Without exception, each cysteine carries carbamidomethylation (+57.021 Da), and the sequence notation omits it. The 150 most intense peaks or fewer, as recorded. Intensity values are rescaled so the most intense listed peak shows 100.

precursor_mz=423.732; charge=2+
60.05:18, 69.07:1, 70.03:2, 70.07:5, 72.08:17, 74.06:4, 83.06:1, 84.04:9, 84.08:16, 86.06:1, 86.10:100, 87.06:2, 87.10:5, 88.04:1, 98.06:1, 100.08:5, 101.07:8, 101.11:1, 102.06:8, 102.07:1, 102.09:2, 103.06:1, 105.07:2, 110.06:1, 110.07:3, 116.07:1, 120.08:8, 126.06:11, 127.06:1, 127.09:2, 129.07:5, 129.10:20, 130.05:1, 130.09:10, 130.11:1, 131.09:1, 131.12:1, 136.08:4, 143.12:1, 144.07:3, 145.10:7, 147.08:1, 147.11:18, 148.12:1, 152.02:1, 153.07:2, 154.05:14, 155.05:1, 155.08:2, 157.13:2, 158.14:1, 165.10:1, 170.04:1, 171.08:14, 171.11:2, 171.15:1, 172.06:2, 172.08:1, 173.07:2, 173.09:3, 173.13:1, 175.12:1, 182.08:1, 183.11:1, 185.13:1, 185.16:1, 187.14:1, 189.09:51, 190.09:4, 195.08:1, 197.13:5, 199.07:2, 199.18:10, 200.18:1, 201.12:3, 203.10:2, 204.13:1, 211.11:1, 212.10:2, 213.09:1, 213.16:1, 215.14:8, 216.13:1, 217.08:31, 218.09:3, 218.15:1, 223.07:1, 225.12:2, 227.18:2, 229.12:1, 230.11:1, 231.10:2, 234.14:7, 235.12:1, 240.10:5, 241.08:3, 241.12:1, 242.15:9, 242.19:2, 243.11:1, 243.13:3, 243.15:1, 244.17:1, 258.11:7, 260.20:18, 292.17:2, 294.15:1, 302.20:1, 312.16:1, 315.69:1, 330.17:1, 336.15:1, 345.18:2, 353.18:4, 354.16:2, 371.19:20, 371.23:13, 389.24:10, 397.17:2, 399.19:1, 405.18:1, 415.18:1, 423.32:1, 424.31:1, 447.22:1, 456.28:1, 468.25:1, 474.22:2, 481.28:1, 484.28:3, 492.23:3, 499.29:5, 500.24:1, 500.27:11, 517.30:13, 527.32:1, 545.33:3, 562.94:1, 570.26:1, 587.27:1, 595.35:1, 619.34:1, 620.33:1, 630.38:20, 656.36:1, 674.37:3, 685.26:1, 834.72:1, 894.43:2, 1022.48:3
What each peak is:
86.10 → imm(L/I)
189.09 → a2
217.08 → b2
630.38 → y5
371.19 → int(EIQ)
129.10 → y1-H2O
147.11 → y1
260.20 → y2
60.05 → a1
84.08 → imm(K-NH3)
371.23 → y3-H2O
517.30 → y4
500.27 → y4-NH3
130.09 → y1-NH3
389.24 → y3
242.15 → int(IQ)
84.04 → imm(E-H2O)
101.07 → imm(Q)
215.14 → int(EI-CO)
102.06 → imm(E)
258.11 → int(QE)
87.10 → imm(L/I) isotope
499.29 → y4-H2O
240.10 → int(QE-H2O)
190.09 → a2 isotope
353.18 → int(EIQ-H2O)
218.09 → b2 isotope
243.13 → int(EI)
484.28 → int(IQEL)
225.12 → int(EI-H2O)
199.07 → b2-H2O
242.19 → y2-H2O
330.17 → b3
315.69 → y5^2
101.11 → imm(K)
148.12 → y1 isotope
230.11 → int(QE-CO)
131.09 → y1-NH3 isotope
130.11 → y1-H2O isotope
312.16 → b3-H2O
102.07 → imm(Q) isotope
500.24 → int(EIQE)
587.27 → b5
103.06 → imm(E) isotope
Proposed sequence: SEIQELK, probability 95%
Modified residues: none
Share of listed intensity explained: 67%
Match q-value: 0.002

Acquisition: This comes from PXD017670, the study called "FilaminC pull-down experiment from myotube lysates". Organisms in this study: Homo sapiens and Mus musculus. Sample conditions: strain: C2 myotubes; material: myotube lysate pull-down eluate (gel band). Digestion was done with trypsin. Spectra were acquired on Q Exactive. Charge deconvolution was applied to those fragments whose charge was readable.